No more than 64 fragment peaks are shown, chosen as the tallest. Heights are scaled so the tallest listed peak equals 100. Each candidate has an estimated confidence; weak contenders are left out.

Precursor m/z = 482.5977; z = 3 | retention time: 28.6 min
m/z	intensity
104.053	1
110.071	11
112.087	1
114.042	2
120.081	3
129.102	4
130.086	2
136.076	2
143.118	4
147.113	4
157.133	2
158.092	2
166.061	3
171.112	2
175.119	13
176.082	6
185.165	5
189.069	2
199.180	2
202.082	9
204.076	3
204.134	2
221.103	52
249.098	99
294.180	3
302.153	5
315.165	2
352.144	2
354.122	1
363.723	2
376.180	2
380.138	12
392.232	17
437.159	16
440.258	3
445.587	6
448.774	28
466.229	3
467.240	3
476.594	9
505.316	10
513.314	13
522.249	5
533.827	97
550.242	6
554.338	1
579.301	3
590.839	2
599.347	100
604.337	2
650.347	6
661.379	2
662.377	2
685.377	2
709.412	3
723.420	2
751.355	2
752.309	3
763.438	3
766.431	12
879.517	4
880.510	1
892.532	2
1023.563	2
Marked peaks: [(599.35, "y11^2"), (249.10, "b2"), (533.83, "y10^2"), (221.10, "a2"), (448.77, "y8^2"), (392.23, "y7^2"), (437.16, "b4"), (513.31, "y4"), (175.12, "y1"), (380.14, "b3"), (766.43, "y7-NH3"), (110.07, "imm(H)"), (505.32, "y9^2"), (476.59, "parent-H2O^3"), (445.59, "y12^3"), (550.24, "b5"), (522.25, "a5"), (302.15, "internal MGL"), (143.12, "internal GL-CO"), (879.52, "y8-NH3"), (440.26, "y8-NH3^2"), (709.41, "y6-NH3"), (467.24, "b9^2"), (171.11, "internal GL"), (352.14, "a3"), (189.07, "internal MG"), (590.84, "y11-NH3^2"), (363.72, "y6^2"), (158.09, "y1-NH3"), (112.09, "imm(R-NH3)"), (104.05, "imm(M)")]
Peptide call: [Gln->pyro-Glu]-QHMGLLGGRPLQR
Probability correct: 0.99
Also possible: none
PTMs: cyclisation to pyroglutamate on the N-terminus
Elemental formula: C62H104N22O16S
Theoretical neutral mass: 1444.7721 Da
Mass error: -0.6 ppm
Bonds covered: 9 of 12
From protein: Uncharacterized protein (NEZAVI_LOCUS3164, A0A9P0E7K1)
Residues: 32-44
Protein's organism: Nezara viridula
Neutral mass: 1444.771 Da

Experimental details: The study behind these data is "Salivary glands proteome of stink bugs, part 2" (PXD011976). Organism(s): Nezara viridula. Conditions of this sample: material: salivary glands; sex and stage: mature female; extract: soluble protein extract, trypsin digest. Protein digestion was performed with trypsin. Mass spectrometer used: Q Exactive Plus.